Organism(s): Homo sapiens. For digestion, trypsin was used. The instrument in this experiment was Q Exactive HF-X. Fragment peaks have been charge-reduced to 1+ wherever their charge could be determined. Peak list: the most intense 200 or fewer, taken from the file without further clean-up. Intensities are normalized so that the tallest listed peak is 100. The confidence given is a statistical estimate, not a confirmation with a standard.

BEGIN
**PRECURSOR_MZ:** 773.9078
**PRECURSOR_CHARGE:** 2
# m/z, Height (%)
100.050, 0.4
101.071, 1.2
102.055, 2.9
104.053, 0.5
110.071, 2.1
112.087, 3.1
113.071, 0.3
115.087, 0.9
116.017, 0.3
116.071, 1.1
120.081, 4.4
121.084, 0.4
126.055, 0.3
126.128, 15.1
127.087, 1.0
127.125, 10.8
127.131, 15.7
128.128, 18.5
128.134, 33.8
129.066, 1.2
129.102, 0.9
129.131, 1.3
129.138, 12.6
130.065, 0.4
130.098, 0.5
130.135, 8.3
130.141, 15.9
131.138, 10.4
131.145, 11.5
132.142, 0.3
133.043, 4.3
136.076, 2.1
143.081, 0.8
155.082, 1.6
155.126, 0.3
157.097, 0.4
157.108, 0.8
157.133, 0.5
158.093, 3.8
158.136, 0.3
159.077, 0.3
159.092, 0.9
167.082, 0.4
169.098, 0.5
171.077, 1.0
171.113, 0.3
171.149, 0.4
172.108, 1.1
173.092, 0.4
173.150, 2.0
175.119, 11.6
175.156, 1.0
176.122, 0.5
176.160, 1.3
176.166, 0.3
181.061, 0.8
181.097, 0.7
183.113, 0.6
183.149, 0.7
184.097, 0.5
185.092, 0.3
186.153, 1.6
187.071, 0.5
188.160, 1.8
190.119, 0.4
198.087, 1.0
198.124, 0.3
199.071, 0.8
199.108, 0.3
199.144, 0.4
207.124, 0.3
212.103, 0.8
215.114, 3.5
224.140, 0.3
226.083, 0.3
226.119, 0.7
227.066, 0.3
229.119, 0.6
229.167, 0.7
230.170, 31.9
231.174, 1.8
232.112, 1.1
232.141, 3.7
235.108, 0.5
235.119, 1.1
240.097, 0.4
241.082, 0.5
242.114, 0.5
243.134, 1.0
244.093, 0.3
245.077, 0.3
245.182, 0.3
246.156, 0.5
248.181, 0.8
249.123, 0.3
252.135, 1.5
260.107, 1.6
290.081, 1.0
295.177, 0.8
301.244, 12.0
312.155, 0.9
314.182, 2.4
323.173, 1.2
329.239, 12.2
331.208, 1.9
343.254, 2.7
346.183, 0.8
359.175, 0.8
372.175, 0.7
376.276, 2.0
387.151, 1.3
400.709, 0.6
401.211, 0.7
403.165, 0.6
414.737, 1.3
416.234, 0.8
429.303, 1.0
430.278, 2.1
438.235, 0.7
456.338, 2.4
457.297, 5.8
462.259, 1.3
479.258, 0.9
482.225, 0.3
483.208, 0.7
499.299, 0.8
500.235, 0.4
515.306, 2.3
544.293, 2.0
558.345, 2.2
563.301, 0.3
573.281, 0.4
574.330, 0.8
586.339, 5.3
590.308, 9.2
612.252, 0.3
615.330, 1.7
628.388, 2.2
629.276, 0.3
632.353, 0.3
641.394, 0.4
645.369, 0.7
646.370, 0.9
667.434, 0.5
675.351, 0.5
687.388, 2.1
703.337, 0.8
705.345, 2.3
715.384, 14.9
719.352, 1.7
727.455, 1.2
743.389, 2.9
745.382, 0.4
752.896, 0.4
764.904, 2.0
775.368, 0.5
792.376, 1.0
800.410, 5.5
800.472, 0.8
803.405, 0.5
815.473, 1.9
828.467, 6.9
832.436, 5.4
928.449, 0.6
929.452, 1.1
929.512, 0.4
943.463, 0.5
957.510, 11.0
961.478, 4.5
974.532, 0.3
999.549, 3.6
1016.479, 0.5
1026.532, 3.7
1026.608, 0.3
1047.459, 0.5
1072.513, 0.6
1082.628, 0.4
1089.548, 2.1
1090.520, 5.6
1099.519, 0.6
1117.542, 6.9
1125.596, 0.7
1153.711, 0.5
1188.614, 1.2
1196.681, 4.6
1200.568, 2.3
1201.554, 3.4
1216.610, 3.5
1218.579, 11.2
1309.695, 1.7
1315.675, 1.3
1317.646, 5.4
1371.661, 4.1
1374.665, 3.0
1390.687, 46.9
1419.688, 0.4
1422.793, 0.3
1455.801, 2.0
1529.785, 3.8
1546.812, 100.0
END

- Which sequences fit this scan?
  (+229.16)-VQEEIEC(+57.02)VVGR (99%)

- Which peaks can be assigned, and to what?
  101.071 = imm. Q, 102.055 = imm. E, 112.087 = imm. R-NH3, 126.128 = reporter, 127.125 = reporter, 127.131 = reporter, 128.128 = reporter, 128.134 = reporter, 129.131 = reporter, 129.138 = reporter, 130.135 = reporter, 130.141 = reporter, 131.138 = reporter, 131.145 = reporter, 132.142 = reporter 13C, 133.043 = imm. C(cam), 157.108 = y1-H2O, 158.093 = y1-NH3, 175.119 = y1, 176.122 = y1 13C, 215.114 = y2-NH3, 230.170 = cleaved tag, 231.174 = cleaved tag 13C, 232.141 = y2, 301.244 = a1, 314.182 = y3-NH3, 329.239 = b1, 331.208 = y3, 359.175 = int(C(+57.02)VV), 372.175 = int(EEI), 387.151 = int(QEE), 403.165 = int(IEC(+57.02)), 429.303 = a2, 430.278 = y4, 457.297 = b2, 500.235 = int(QEEI), 558.345 = a3, 573.281 = y5-NH3, 586.339 = b3, 590.308 = y5, 687.388 = a4, 715.384 = b4, 719.352 = y6, 764.904 = prec-H2O++, 800.472 = a5, 828.467 = b5, 832.436 = y7, 929.512 = a6, 943.463 = y8-H2O, 957.510 = b6, 961.478 = y8, 1072.513 = y9-H2O, 1089.548 = a7, 1090.520 = y9, 1117.542 = b7, 1188.614 = a8, 1200.568 = y10-H2O, 1201.554 = y10-NH3, 1216.610 = b8, 1218.579 = y10, 1315.675 = b9, 1546.812 = prec

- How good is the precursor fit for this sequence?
  The error is -0.9 ppm, given a calculated m/z of 773.9085.

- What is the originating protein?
  Cytochrome P450 2C18 (CYP2C18, P33260), residues 323 to 333.